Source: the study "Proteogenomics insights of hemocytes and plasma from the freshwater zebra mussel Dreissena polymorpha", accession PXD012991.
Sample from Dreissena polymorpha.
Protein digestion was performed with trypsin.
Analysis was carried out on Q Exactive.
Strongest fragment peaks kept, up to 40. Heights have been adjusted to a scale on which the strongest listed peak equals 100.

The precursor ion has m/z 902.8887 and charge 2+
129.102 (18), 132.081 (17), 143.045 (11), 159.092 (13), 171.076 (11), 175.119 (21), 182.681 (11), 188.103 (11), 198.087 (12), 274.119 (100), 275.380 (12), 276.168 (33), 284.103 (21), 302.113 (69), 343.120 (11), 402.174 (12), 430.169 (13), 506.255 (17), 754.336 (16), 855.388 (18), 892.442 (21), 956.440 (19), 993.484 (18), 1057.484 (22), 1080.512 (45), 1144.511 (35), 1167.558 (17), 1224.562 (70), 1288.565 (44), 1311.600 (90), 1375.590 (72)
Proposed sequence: DWQSGSSTTTTM(ox)TETR
How sure: 0.99
Modified residues: oxidation on M12
Mass error: +2.6 ppm
Bond coverage: 11 of 15
Source protein: MARVEL domain-containing protein (DPMN_070540, A0A9D3Z5A5)
Residues: 135-150
Organism: Dreissena polymorpha
Observed mass: 1803.763 Da
Peak labels: 175.119 -> y1; 276.168 -> y2; 506.255 -> y4; 754.336 -> y6; 855.388 -> y7; 956.440 -> y8; 1057.484 -> y9; 1144.511 -> y10; 1288.565 -> y12; 1375.590 -> y13; 302.113 -> b2; 430.169 -> b3; 993.484 -> y9-CH4SO; 1080.512 -> y10-CH4SO; 1224.562 -> y12-CH4SO; 1311.600 -> y13-CH4SO; 284.103 -> b2-H2O; 274.119 -> a2; 402.174 -> a3; 159.092 -> Imm-W